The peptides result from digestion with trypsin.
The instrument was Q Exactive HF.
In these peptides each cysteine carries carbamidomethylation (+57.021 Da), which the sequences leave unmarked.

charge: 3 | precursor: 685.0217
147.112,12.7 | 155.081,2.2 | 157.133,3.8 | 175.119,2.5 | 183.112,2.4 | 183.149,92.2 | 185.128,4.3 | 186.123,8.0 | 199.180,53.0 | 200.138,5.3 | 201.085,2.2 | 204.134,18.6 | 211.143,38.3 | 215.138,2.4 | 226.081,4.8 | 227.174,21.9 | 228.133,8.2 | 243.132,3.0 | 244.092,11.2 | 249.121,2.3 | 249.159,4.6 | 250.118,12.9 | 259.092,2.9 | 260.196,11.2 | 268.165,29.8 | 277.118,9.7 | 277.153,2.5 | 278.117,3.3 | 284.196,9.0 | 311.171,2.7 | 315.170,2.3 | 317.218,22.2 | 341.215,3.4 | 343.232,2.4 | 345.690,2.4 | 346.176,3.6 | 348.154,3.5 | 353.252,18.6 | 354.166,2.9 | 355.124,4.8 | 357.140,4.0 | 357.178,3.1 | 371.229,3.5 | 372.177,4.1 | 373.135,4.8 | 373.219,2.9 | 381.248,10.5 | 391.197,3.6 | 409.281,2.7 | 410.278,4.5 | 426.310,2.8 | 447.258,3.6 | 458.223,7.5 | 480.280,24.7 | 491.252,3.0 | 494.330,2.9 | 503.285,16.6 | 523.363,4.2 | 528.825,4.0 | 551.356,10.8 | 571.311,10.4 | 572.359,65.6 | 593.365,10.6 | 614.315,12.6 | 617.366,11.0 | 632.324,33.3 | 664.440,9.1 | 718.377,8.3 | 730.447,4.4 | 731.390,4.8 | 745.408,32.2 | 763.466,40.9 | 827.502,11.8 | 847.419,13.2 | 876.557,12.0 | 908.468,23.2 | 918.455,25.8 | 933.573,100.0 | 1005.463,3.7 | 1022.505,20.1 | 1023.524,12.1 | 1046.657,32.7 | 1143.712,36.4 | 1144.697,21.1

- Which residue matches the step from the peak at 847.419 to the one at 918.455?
  The spacing comes out at 71.036. That corresponds to alanine (A), residue mass 71.037.

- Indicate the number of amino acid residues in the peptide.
  17 residues in total.

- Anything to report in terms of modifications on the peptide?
  No modifications to list.

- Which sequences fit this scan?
  AKEELFEALNYLENELK
Probability correct: 0.99
Runners-up: none close

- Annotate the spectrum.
  147.112: y1, 183.112: b2-NH3, 200.138: b2, 260.196: y2, 277.153: b5-H2O++, 311.171: b3-H2O, 348.154: int(FEA), 354.166: int(EEL-H2O), 355.124: int(ENE-H2O), 357.178: int(LEN), 371.229: y3-H2O, 372.177: int(EEL), 373.135: int(ENE), 391.197: int(LNY), 458.223: b4, 503.285: y4, 571.311: b5, 614.315: y5-H2O, 632.324: y5, 718.377: b6, 745.408: y6, 847.419: b7, 908.468: y7, 918.455: b8, 1022.505: y8

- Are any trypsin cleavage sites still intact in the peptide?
  1 (after K2).

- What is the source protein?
  glutathione transferase (GSTU28, A0A0B5E2K6), residues 127 to 143 (other genes whose proteins hold it: 1).